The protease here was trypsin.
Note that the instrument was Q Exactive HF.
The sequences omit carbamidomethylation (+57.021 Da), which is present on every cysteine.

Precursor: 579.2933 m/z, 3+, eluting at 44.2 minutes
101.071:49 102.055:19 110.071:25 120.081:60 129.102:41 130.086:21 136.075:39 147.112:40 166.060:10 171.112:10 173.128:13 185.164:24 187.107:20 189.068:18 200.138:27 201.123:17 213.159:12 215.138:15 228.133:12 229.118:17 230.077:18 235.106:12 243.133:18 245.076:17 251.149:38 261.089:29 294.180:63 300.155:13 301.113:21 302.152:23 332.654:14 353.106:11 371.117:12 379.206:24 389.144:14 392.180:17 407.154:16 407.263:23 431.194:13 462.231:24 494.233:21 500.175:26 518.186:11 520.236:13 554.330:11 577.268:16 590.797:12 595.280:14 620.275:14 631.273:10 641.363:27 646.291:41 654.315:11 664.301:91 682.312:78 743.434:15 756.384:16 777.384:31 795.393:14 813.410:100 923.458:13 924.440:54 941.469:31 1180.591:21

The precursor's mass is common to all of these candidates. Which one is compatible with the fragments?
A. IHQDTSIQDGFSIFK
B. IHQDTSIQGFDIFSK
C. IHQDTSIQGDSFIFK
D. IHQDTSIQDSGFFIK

C fits best. b and y ions with a match: 14 for A, 12 for B, 16 for C and 13 for D.

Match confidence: near certain, 99%
Annotated peaks: [(101.07, "Imm-Q"), (110.07, "Imm-H"), (120.08, "Imm-F"), (129.10, "y1-H2O"), (130.09, "y1-NH3"), (147.11, "y1"), (173.13, "internal SI-CO"), (201.12, "internal SI"), (235.11, "internal SF"), (251.15, "b2"), (294.18, "y2"), (301.11, "internal QGD"), (332.65, "b6-H2O 2+"), (379.21, "b3"), (407.15, "internal GDSF"), (407.26, "y3"), (462.23, "b8 2+"), (494.23, "b4"), (554.33, "y4"), (577.27, "b5-H2O"), (595.28, "b5"), (641.36, "y5"), (654.32, "a6"), (664.30, "b6-H2O"), (682.31, "b6"), (756.38, "y6"), (777.38, "b7-H2O"), (795.39, "b7"), (813.41, "y7"), (923.46, "b8"), (924.44, "y8-NH3"), (941.47, "y8")]